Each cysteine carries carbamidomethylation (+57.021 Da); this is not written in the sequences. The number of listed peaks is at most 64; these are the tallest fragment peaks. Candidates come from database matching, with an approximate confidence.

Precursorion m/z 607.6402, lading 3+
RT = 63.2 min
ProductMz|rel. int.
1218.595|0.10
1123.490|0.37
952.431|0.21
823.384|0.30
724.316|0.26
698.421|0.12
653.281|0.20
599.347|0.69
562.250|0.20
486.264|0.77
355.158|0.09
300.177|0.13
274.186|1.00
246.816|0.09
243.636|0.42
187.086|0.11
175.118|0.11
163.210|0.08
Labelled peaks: y1 +R = 175.12; y2 +V = 274.19; y4 +PD = 486.26; y4(2+) = 243.64; y5 +L = 599.35; y5(2+) = 300.18; y6 +V = 698.42; b5 = 653.28; b6 +A = 724.32; b7 +V = 823.38; b8 +E = 952.43; b10 +NG = 1123.49; b10(2+) = 562.25
Best hit: [-17.0265]-QFWAHAVENGVLPDVR, probability 0.99
Molecular formula: C84H121N23O23 | Calculated monoisotopic mass: 1819.9006 Da | Share of listed intensity explained: 91% | Bond coverage: 9 of 15 | Source protein: Probable malate:quinone oxidoreductase (mqo, A0QVL2) | Position in protein: 97-112 | Organism: Mycolicibacterium smegmatis | Measured neutral mass: 1819.899 Da | Order not shown by the fragments: Q1-H5, N9-G10, P13-D14

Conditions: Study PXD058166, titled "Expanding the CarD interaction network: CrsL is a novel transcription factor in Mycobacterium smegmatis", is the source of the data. The biological source of the sample is Mycolicibacterium smegmatis. Anti-FLAG M2 resin immunoprecipitation from lysates, elution with 3x FLAG peptide, tryptic digestion; nanoLC on Acclaim PepMap100 50 cm column coupled to Orbitrap Fusion Lumos, label-free. The sample: material: cells; genotype: ApeB-FLAG; treatment: anhydrotetracycline induction; dose: 10 ng/mL anhydrotetracycline; time: stationary phase (24 h); medium: Middlebrook 7H9 with 0.2% glycerol and 0.05% Tween 80; extract: anti-FLAG immunoprecipitation eluate. enzyme=trypsin. Instrument: Orbitrap Fusion Lumos; fragmentation: HCD.